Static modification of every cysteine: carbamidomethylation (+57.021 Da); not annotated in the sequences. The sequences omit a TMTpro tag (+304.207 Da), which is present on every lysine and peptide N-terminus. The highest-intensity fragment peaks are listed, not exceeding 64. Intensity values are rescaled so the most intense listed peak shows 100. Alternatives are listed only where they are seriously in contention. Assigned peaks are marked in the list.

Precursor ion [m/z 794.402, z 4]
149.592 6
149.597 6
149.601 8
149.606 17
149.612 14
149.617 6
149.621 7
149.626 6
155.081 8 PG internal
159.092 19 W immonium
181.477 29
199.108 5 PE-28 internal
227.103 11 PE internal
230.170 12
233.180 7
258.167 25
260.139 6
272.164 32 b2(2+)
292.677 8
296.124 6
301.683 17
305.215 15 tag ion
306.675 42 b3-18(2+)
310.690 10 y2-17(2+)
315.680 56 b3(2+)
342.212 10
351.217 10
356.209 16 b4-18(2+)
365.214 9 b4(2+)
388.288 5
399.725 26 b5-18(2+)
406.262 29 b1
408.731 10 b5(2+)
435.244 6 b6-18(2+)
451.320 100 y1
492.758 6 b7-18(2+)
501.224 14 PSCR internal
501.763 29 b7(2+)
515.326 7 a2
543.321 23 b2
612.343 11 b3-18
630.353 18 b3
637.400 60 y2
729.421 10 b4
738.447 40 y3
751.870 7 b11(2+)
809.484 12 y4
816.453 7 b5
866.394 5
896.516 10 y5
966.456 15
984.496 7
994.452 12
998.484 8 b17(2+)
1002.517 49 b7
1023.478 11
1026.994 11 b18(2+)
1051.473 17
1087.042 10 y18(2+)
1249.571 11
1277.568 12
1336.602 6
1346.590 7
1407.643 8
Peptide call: THSVSADPSCRPGPGGQGPESATWK
Probability correct: 99%
PTMs: only the fixed ones
Calculated mass: 3173.5809 Da
Matched intensity: 70%
Bond coverage: 14 of 24
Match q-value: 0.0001
Organism: Mus musculus
Neutral mass: 3173.579 Da

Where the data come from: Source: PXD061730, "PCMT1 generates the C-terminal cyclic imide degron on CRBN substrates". Species listed for the study: Homo sapiens and Mus musculus. Recorded for this sample: run type: fraction series; material: hippocampus; tmt channels: wild type and Crbn knockout mice (4 each); fraction: 7. Digest: trypsin. Acquisition: HCD on Orbitrap Eclipse.